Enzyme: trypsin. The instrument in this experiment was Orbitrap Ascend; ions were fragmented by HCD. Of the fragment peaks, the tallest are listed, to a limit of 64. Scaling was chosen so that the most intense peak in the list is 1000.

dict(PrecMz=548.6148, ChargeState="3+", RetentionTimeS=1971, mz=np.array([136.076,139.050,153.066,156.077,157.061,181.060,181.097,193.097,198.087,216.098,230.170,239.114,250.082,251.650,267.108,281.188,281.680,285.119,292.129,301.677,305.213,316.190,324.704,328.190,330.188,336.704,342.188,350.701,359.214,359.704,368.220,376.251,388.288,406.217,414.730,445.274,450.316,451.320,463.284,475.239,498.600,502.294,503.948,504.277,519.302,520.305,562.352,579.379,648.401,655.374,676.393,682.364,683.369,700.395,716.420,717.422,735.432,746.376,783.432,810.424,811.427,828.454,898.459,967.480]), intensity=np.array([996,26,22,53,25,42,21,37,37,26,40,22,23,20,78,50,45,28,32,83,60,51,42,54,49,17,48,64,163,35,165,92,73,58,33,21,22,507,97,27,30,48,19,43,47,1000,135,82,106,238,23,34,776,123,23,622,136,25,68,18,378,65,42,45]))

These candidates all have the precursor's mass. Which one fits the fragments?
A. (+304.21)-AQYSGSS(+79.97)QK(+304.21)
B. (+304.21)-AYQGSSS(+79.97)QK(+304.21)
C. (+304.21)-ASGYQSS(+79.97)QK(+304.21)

Answer: C
Matched b and y ions: 6 for A, 6 for B and 9 for C.

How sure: confident
Assigned peaks: y1 451.320, y2 579.379, y3 746.376, b1 376.251, b2 463.284, b3 520.305, b4 683.369, b5 811.427, b6 898.459, y2-NH3 562.352, y2-NH3^2 281.680, y3-H3PO4 648.401, y3-H3PO4^2 324.704, y4-H3PO4 735.432, y4-H3PO4^2 368.220, b2-H2O 445.274, b3-H2O 502.294, b7-H3PO4 967.480, a4 655.374, a5 783.432, int QS-H2O 198.087, int QS 216.098, int YQ 292.129, imm(Y) 136.076, intact tag 305.213